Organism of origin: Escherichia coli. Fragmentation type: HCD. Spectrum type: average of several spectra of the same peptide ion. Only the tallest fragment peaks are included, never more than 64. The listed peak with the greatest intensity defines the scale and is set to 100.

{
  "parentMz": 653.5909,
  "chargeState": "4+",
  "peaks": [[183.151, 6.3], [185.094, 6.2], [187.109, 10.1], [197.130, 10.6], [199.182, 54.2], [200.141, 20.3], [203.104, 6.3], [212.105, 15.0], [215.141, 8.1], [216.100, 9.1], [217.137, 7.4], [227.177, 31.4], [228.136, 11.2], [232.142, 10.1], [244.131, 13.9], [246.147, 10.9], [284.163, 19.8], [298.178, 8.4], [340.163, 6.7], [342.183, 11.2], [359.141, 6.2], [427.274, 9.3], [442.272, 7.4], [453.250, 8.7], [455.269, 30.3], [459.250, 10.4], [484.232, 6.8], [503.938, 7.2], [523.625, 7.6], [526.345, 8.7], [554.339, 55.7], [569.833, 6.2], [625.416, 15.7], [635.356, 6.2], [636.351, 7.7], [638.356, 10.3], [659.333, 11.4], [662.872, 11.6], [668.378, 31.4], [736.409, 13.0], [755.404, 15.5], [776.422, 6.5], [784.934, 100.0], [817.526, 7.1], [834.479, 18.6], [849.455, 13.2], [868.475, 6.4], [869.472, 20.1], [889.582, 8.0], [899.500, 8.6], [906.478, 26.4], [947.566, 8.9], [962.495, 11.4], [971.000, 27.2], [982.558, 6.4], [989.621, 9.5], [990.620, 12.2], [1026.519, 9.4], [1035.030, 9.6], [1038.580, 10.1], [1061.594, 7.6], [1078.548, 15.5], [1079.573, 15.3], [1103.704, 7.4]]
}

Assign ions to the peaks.
y3 +FHR: 459.250
y5 +AE: 659.333
y7 +PL: 869.472
y8 +L: 982.558
y9^2 +R: 569.833
y10^2 +W: 662.872
y11^2 +F: 736.409
y12^2 +P: 784.934
y12^3: 523.625
y13^2 +E: 849.455
y14^2 +N: 906.478
y15^2 +E: 971.000
y16^2 +Q: 1035.030
y17^2 +S: 1078.548
b2 +LL: 227.177
y12-NH3^2: 776.422
y15-NH3^2: 962.495
y16-NH3^2: 1026.519
a2: 199.182
internal-SQ: 216.100

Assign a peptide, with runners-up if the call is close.
#1 LLASASQENEPFWRLPLAEFHR	0.99

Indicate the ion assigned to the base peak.
You are looking at y12^2 at m/z 784.934, which corresponds to the last 12 residues (PFWRLPLAEFHR), charge 2+.